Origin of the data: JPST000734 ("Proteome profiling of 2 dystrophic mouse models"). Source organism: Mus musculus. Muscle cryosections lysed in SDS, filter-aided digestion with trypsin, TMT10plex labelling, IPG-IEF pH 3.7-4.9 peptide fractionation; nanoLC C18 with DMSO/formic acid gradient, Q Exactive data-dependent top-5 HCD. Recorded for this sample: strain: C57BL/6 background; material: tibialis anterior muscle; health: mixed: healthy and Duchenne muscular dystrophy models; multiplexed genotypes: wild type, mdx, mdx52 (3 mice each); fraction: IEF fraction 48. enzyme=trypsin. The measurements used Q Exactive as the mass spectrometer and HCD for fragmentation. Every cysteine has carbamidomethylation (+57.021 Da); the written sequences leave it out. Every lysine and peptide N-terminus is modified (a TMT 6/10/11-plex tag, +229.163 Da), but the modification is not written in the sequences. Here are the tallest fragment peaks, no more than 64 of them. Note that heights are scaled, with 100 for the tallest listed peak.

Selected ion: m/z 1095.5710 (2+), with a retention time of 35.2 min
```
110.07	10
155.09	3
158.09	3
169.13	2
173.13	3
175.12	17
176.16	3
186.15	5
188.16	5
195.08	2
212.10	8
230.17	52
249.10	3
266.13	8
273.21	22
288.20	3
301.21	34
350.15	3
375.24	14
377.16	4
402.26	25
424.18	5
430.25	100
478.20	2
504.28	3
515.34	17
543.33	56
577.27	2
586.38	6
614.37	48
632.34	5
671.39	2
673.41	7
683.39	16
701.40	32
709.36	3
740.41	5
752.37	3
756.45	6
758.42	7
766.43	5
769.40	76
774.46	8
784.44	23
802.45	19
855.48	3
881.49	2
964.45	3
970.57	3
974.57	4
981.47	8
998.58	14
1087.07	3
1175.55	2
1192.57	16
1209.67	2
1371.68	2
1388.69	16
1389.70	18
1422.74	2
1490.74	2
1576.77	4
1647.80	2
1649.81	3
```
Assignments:
y1+ +R: 175.12
y2+ +L: 288.20
y3+ +S: 375.24
y4+ +E: 504.28
y5+ +Q: 632.34
y6+ +H: 769.40
y8+ +PD: 981.47
y10+ +PN: 1192.57
y12+ +PV: 1388.69
y14+ +ST: 1576.77
y15+ +A: 1647.80
b1+ +A: 301.21
b2+ +E: 430.25
b3+ +L: 543.33
b4+ +A: 614.37
b5+ +S: 701.40
b6+ +T: 802.45
b8+ +PV: 998.58
b10+ +PN: 1209.67
y1-NH3+: 158.09
y6-NH3+: 752.37
y8-NH3+: 964.45
y10-NH3+: 1175.55
y12-NH3+: 1371.68
b5-H2O+: 683.39
b6-H2O+: 784.44
b7-H2O+: 881.49
a1+: 273.21
a2+: 402.26
a3+: 515.34
a4+: 586.38
a5+: 673.41
a6+: 774.46
a8+: 970.57
precursor-NH3++: 1087.07
internal-PN: 212.10
internal-HQ: 266.13
internal-PDH: 350.15
internal-PNPD: 424.18
internal-PDHQ: 478.20
Imm-H: 110.07
cleaved tag: 230.17
y12+ 13C: 1389.70
Hits: {"AELASTPVPNPDHQESLR": 0.99}
Mass error: -0.2 ppm
Share of listed intensity explained: 91%
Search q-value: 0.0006
From protein: Synaptopodin 2-like protein (Synpo2l, Q8BWB1)
Position in protein: 921-938
Neutral mass: 2189.127 Da
Stretches of unproven order: P7-V8, P9-N10, P11-D12